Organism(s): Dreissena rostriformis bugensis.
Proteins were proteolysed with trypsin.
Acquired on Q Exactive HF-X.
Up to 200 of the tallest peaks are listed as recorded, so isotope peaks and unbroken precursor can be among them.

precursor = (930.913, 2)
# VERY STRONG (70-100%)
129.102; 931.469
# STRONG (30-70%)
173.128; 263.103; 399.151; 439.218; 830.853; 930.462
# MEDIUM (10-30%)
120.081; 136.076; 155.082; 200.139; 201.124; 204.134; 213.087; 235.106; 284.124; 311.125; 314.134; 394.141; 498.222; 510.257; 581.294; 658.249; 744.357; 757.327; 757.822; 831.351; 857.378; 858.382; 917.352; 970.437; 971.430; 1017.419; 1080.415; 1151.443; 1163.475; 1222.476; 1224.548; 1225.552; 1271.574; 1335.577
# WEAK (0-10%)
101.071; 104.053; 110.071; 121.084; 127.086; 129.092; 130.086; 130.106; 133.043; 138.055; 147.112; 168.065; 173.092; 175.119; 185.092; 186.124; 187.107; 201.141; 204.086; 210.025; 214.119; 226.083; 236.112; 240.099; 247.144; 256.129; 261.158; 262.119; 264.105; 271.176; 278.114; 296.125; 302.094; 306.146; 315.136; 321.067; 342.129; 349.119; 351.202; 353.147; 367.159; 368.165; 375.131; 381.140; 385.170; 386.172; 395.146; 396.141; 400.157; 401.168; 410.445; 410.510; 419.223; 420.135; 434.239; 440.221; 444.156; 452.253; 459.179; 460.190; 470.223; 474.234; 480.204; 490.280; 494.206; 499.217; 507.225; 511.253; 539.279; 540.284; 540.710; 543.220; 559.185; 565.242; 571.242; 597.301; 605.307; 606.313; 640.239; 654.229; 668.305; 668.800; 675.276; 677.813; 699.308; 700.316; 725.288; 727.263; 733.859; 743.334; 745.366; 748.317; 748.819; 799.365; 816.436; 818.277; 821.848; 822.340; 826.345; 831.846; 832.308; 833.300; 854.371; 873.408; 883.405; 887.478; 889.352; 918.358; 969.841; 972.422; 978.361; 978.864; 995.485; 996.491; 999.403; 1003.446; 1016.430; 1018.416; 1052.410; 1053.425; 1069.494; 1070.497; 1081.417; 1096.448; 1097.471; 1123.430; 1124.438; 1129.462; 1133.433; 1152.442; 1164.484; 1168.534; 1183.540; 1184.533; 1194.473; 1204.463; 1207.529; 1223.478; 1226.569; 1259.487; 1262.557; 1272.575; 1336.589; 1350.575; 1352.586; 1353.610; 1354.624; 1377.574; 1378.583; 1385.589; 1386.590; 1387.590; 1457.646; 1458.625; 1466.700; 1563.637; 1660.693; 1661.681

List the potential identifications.
- TVPGEDVC(cam)C(cam)VYAAKYE: 0.99

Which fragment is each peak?
* 173.128 = a2
* 399.151 = internal PGED
* 439.218 = y3
* 830.853 = y14²⁺
* 136.076 = immonium Y
* 284.124 = internal PGE
* 831.351 = y14²⁺ M+1
* 311.125 = y2
* 498.222 = internal PGEDV
* 581.294 = y5
* 744.357 = y6
* 510.257 = y4
* 1163.475 = y9
* 201.124 = b2
* 857.378 = b15²⁺
* 658.249 = internal PGEDVC(cam)
* 434.239 = internal YAAK
* 1660.693 = y14
* 271.176 = internal AAK
* 1164.484 = y9 M+1
* 1003.446 = y8
* 133.043 = immonium C(cam)
* 1262.557 = y10
* 420.135 = internal VC(cam)C(cam)
* 1563.637 = y13
* 1377.574 = y11
* 375.131 = internal DVC(cam)
* 831.846 = y14²⁺ M+2
* 822.340 = y14-NH3²⁺
* 494.206 = internal C(cam)VYA
* 821.848 = y14-H2O²⁺
* 745.366 = y6 M+1
* 400.157 = internal PGED M+1
* 1378.583 = y11 M+1
* 440.221 = y3 M+1
* 401.168 = internal GEDV
* 306.146 = internal YAA
Further peaks fit a co-eluting peptide: SGIPDETC(cam)NNYQAKDQDC(cam)DVFNQC(cam)GTC(cam)STFGK (4+, m/z 929.88): y1 147.112, y2 204.134, y3 351.202, y4 452.253, b5 470.223, y5 539.279, y6 699.308, b7 700.316